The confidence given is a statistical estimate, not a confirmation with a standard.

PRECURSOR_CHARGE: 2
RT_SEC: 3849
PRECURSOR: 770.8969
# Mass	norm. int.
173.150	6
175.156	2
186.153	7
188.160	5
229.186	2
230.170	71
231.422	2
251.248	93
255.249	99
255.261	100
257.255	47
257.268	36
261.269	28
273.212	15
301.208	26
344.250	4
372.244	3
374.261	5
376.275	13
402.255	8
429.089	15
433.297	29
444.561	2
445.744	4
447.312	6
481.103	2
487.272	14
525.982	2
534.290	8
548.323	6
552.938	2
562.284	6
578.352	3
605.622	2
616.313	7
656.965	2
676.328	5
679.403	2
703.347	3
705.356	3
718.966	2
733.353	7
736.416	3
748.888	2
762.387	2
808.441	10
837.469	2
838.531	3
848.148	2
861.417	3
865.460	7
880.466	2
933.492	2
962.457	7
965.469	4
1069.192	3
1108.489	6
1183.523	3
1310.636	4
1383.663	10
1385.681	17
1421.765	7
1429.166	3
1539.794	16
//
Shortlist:
* [TMT6plex]-ATC[Carbamidomethyl]NGPYDGK[TMT6plex] (99%)
Molecular formula: C60[13C]8H107N15[15N]2O21S; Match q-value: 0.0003; Taxon: Cyprinodon variegatus; Order not shown by the fragments: P6-Y7
Assigned peaks:
230.170 → cleaved tag
273.212 → a1
301.208 → b1
374.261 → a2
376.275 → y1
402.255 → b2
433.297 → y2
534.290 → a3
548.323 → y3
562.284 → b3
676.328 → b4
705.356 → a5
733.353 → b5
762.387 → precursor-17(2+)
808.441 → y5
865.460 → y6
1108.489 → b8

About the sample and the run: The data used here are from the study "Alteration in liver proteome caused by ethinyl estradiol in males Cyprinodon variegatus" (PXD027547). Sample: Cyprinodon variegatus. Sample details: run type: fraction series; material: liver; sex: male; TMT mix: 5 ethinyl estradiol 100 ng/L pools and 5 solvent control (DMSO) pools; time: 7 days exposure. Proteins were cut into peptides with trypsin. Instrument = LTQ Orbitrap Elite.